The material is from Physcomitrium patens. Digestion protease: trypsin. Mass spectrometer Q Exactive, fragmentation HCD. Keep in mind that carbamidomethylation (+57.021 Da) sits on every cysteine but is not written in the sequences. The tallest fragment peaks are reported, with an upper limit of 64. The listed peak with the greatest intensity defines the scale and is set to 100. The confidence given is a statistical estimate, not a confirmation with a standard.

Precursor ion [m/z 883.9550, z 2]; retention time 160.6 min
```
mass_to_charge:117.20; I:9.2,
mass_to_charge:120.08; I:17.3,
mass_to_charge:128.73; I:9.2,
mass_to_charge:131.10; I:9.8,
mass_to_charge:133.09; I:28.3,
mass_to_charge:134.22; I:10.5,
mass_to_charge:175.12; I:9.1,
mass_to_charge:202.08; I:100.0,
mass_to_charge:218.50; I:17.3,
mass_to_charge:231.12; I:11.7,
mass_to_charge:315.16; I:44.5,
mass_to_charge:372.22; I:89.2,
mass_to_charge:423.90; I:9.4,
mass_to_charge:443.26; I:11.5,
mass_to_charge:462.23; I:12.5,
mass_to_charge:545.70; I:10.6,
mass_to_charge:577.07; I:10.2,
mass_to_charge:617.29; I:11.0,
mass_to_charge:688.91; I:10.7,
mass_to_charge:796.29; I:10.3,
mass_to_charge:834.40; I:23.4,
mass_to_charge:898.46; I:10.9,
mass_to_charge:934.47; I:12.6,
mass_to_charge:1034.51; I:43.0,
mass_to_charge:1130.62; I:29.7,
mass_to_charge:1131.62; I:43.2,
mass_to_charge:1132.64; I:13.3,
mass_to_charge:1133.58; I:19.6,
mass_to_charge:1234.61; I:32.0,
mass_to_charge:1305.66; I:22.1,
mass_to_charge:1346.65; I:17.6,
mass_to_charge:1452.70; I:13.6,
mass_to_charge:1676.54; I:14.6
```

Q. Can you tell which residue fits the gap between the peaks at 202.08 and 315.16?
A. Observed difference: 113.08. Matching residue: leucine or isoleucine (L/I). Residue mass: 113.08.

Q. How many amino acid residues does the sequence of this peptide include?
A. Residue count: 17.

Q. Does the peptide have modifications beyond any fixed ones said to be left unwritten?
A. No reportable modification.

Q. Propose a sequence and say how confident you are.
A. SNIFATVTVDEFAPGAK
Confidence in the match: very strong

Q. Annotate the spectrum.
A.
mz,ion
372.22,y4
443.26,y5
834.40,y8
1034.51,y10
1133.58,y11
1234.61,y12
1305.66,y13
202.08,b2
315.16,b3
617.29,b6-NH3
120.08,imm. F

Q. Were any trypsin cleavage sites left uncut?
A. There are none.

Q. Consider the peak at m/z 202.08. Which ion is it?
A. m/z 202.08 corresponds to b2, i.e. the first 2 residues (SN), charge 1+.